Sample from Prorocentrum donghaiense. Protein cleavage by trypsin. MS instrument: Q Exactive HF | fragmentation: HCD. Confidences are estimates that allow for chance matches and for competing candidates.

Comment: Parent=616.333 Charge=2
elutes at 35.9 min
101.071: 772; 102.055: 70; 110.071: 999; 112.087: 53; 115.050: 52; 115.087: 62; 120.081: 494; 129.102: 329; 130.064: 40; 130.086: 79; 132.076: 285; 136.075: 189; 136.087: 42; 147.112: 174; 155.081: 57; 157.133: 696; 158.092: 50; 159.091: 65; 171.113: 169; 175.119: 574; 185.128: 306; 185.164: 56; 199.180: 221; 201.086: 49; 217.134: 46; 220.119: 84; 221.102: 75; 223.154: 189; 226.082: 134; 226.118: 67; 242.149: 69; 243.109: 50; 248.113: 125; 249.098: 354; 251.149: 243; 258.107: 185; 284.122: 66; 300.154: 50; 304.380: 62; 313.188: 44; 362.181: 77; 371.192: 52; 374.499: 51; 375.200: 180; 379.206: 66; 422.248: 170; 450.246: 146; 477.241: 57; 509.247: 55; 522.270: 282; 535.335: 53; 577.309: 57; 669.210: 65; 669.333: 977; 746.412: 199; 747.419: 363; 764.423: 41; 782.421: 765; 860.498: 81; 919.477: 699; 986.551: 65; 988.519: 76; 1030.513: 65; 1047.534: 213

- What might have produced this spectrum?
  1. ALQHLFFAER (0.99)

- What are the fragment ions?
  110.07 [Imm-H], 669.33 [y5], 101.07 [Imm-Q], 782.42 [y6], 919.48 [y7], 157.13 [a2], 175.12 [y1], 120.08 [Imm-F], 185.13 [b2], 522.27 [y4], 251.15 [int HL], 1047.53 [y8], 223.15 [int HL-CO], 375.20 [y3], 422.25 [a4], 450.25 [b4], 102.06 [Imm-E], 242.15 [int LQ], 379.21 [int LQH], 1030.51 [y8-NH3], 112.09 [Imm-R-NH3], 158.09 [y1-NH3], 201.09 [int AE], 313.19 [b3]

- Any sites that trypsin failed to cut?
  None.

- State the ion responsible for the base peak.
  The peak at m/z 110.071 belongs to Imm-H, i.e. the immonium ion of histidine.